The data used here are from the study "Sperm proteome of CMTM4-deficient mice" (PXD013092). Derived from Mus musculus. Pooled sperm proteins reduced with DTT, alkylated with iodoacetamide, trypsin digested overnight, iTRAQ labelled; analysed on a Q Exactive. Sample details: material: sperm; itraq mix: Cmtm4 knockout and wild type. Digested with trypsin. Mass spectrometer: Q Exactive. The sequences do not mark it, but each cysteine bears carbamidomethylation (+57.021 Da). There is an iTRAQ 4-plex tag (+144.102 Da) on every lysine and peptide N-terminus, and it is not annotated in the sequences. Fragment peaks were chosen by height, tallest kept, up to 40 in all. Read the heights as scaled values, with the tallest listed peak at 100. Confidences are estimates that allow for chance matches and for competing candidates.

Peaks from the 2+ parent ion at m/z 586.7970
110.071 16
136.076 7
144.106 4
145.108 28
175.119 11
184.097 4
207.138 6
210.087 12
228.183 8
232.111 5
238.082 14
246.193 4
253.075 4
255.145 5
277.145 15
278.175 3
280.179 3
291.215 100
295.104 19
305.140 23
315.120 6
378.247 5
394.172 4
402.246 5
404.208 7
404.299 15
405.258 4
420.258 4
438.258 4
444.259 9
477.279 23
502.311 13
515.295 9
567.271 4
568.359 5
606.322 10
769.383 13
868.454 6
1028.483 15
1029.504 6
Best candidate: CVYEGEK - 99%
Mods: only the fixed ones | Share of listed intensity explained: 54% | Protein: Predicted gene 15229 (Gm15229, A0ABJ3HNY8) | Protein positions: 223-229 | Observed mass: 1171.579 Da | Order not fixed by the main ion series: none
Peak annotations:
110.071 16 n/a
136.076 7 imm Y
144.106 4 n/a
145.108 28 cleaved tag
175.119 11 n/a
184.097 4 n/a
207.138 6 n/a
210.087 12 n/a
228.183 8 n/a
232.111 5 n/a
238.082 14 n/a
246.193 4 n/a
253.075 4 n/a
255.145 5 n/a
277.145 15 a(1)+
278.175 3 n/a
280.179 3 n/a
291.215 100 y(1)+
295.104 19 n/a
305.140 23 b(1)+
315.120 6 n/a
378.247 5 n/a
394.172 4 n/a
402.246 5 y(2)-H2O+
404.208 7 b(2)+
404.299 15 n/a
405.258 4 n/a
420.258 4 y(2)+
438.258 4 n/a
444.259 9 n/a
477.279 23 y(3)+
502.311 13 n/a
515.295 9 n/a
567.271 4 b(3)+
568.359 5 n/a
606.322 10 y(4)+
769.383 13 y(5)+
868.454 6 y(6)+
1028.483 15 n/a
1029.504 6 n/a